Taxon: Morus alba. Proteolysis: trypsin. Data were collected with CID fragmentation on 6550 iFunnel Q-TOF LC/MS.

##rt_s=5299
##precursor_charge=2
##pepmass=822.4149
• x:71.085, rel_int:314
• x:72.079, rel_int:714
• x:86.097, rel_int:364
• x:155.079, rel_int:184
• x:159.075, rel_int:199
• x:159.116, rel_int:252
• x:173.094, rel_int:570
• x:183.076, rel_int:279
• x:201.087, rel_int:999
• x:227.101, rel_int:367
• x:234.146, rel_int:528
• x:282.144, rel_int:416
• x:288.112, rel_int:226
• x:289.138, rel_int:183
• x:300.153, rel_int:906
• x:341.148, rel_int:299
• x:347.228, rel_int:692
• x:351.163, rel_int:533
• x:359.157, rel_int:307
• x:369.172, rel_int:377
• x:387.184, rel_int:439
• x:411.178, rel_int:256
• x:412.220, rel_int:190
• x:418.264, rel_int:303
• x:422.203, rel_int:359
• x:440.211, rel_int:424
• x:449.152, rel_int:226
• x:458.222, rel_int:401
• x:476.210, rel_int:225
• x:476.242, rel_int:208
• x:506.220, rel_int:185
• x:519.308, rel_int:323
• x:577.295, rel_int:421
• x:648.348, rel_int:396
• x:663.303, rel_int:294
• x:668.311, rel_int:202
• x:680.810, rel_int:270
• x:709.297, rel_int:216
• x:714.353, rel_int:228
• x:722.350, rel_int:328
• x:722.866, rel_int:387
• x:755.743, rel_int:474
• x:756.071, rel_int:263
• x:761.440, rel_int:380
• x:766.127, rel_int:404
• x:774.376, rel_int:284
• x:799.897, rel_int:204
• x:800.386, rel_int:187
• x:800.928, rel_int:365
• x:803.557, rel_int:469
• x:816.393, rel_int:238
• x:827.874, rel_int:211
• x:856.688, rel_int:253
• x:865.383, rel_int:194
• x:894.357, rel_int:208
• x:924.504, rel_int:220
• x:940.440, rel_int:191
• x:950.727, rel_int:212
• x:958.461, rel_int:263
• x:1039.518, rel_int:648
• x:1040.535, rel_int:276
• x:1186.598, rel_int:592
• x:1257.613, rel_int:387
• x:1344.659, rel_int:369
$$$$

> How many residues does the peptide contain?
15 amino acid residues.

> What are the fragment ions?
72.08 = imm V; 86.10 = imm L/I; 159.08 = internal SA; 173.09 = a2; 183.08 = b2-H2O; 201.09 = b2; 234.15 = y2; 282.14 = b3-H2O; 300.15 = b3; 347.23 = y3; 369.17 = b4-H2O; 387.18 = b4; 418.26 = y4; 440.21 = b5-H2O; 458.22 = b5; 519.31 = y5; 648.35 = y6; 761.44 = y7; 865.38 = b8-H2O; 924.50 = y8; 1039.52 = y9; 1186.60 = y10; 1257.61 = y11; 1344.66 = y12

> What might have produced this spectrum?
EAVSAFDYIETALSK
Est. probability: 0.99

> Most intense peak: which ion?
Peak at m/z 201.087, assigned b2: the first 2 residues (EA), charge 1+.

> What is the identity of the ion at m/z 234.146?
The peak at m/z 234.146 belongs to y2, i.e. the last 2 residues (SK), charge 1+.

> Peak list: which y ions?
y2, y3, y4, y5, y6, y7, y8, y9, y10, y11 and y12.